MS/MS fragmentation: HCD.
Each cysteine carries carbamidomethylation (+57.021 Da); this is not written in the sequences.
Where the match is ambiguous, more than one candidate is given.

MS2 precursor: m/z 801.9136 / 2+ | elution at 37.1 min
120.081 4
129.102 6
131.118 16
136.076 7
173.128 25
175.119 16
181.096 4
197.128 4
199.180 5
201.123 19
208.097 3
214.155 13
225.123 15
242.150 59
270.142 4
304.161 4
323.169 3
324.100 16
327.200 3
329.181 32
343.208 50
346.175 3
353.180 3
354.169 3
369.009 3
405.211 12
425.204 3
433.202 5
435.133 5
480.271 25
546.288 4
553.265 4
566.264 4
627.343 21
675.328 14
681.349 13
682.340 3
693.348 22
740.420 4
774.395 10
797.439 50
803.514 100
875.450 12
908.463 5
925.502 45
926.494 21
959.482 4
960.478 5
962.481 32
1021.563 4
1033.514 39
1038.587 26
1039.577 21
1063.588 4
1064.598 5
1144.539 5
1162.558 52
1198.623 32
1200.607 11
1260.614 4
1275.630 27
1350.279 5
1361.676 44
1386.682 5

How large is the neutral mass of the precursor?
Multiplying (m/z − 1.00728) by 2 gives a neutral mass of 1601.813 Da.

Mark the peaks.
Imm-F = 120.081, Imm-Y = 136.076, y1 = 175.119, a2 = 214.155, b2-NH3 = 225.123, b2 = 242.150, internal YC = 324.100, y3 = 343.208, b3 = 405.211, y4 = 480.271, y5 = 627.343, y11^2 = 681.349, y6 = 740.420, y7 = 797.439, y8-NH3 = 908.463, y8 = 925.502, y9-NH3 = 1021.563, y9 = 1038.587, y10 = 1198.623, b10 = 1260.614, y11 = 1361.676

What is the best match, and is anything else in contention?
LQYCLQGLFHPAR (prob. 0.99)

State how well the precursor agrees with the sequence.
Calculated m/z 801.9141 implies an error of -0.6 ppm.

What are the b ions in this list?
b2, b3 and b10.